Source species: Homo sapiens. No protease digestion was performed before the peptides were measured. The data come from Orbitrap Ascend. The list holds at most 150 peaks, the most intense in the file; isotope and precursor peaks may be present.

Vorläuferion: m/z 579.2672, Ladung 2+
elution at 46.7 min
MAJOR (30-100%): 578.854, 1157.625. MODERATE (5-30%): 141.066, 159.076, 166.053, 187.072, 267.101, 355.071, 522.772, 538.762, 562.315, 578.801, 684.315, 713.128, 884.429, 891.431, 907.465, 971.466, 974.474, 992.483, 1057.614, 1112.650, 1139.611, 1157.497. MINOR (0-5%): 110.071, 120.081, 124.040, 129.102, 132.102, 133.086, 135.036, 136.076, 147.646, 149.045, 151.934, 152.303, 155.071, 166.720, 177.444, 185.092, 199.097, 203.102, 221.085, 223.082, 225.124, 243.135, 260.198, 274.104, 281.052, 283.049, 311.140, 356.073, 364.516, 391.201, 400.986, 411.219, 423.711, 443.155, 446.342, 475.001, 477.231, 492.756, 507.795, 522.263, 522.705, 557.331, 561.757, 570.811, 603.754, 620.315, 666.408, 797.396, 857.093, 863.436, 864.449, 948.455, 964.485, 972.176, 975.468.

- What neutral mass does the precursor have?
  1156.520 Da, i.e. (m/z − 1.00728) × 2.

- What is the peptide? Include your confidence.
  GESSLRNFTM(ox)
Confidence: 99%

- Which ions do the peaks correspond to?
  971.466 [y_8], 166.053 [y_1], 992.483 [b_9], 891.431 [b_8], 884.429 [y_7], 267.101 [y_2], 684.315 [y_5], 974.474 [b_9-H2O], 907.465 [y_8-CH4SO], 159.076 [a_2], 187.072 [b_2], 797.396 [y_6], 120.081 [immonium F], 863.436 [a_8], 964.485 [a_9], 620.315 [y_5-CH4SO], 477.231 [y_8-H2O^2], 274.104 [b_3], 203.102 [y_2-CH4SO], 975.468 [b_9-H2O 13C]

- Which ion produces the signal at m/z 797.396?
  At m/z 797.396: y_6, corresponding to the last 6 residues (LRNFTM), charge 1+.

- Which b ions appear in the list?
  b2, b3, b8 and b9.